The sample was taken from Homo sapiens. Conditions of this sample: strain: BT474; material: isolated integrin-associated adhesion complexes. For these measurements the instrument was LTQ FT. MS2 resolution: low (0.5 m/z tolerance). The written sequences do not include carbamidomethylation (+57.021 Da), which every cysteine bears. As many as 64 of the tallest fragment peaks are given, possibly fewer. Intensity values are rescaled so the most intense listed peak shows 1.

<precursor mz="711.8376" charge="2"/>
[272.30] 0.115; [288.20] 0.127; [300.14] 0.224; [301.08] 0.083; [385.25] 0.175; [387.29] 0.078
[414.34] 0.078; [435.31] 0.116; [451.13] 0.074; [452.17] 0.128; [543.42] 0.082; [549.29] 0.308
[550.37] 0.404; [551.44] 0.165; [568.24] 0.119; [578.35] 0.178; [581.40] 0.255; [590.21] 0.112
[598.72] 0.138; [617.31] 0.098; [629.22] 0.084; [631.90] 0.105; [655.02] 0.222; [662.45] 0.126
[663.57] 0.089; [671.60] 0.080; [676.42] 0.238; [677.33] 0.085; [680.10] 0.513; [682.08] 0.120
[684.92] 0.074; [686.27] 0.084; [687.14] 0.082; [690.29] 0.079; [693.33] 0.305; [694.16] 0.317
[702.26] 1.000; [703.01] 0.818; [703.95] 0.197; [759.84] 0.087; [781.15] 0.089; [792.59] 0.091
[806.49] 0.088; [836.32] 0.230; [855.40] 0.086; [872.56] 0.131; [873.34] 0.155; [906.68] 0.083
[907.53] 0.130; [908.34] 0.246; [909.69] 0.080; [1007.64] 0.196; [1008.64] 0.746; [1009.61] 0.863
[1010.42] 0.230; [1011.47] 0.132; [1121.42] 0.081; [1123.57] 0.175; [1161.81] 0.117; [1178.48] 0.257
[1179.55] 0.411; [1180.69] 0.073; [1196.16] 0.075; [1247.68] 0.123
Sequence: Y[Phospho]GIVDYRGMLR (confidence 40%) / something unlisted (confidence 60%)
Precursor neutral mass: 1421.661 Da
Ions assigned: 288.20 (y2); 414.34 (b3); 1009.61 (y8); 1010.42 (y8 iso1); 1179.55 (y10); 1180.69 (y10 iso1)